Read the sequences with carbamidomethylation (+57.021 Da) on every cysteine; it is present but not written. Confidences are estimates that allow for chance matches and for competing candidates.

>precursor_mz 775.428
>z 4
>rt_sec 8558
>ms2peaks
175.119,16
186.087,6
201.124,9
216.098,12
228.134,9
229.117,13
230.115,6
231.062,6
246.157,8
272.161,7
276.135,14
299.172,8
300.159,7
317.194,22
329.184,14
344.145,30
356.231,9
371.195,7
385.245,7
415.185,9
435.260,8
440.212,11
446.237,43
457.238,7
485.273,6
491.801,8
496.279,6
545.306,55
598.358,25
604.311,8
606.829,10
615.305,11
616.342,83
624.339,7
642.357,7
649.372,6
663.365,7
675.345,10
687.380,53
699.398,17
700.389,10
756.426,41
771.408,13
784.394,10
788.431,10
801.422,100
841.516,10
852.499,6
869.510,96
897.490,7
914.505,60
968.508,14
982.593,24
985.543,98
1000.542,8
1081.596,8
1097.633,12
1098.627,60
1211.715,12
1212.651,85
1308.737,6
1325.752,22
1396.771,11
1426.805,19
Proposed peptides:
- KVQEITGLIDDIAFQTNLLALNAAVEAAR with an M+1 precursor (90%)
Modified residues: none; Theoretical neutral mass: 3096.6819 Da; Explained intensity: 87%; Residues the ladder does not order: K1-Q3, T6-G7, F14-Q15, T16-N17
Fragment annotation: y1 = 175.119; int NA = 186.087; int ID-CO = 201.124; int TN = 216.098; int VQ = 228.134; int ID = 229.117; int QT = 230.115; int DD = 231.062; y2 = 246.157; int ITG = 272.161; int FQ = 276.135; int ALN = 299.172; y6-NH3++ = 300.159; y3 = 317.194; int TNL = 329.184; int IDD = 344.145; b3 = 356.231; int QEI = 371.195; int ITGL = 385.245; int DDIA = 415.185; b8++ = 435.260; y4 = 446.237; b4 = 485.273; b9++ = 491.801; y5 = 545.306; b5 = 598.358; b11++ = 606.829; y6 = 616.342; b12++ = 663.365; y7 = 687.380; b7 = 756.426; y8-NH3 = 784.394; y8 = 801.422; a8 = 841.516; b8 = 869.510; y9-NH3 = 897.490; y9 = 914.505; b9 = 982.593; y10 = 985.543; b18++ = 1000.542; y11-NH3 = 1081.596; y11 = 1098.627; y12 = 1211.715; b11 = 1212.651; y13-NH3 = 1308.737; b13 = 1396.771; y14 = 1426.805

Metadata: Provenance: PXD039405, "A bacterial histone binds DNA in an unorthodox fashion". Conditions of this sample: organism: Bdellovibrio bacteriovorus; material: cells; extract: whole cell extract; method: Q Exactive, HCD, 120 min gradient. Digestion enzyme: trypsin. The technique used to fragment the peptides was HCD.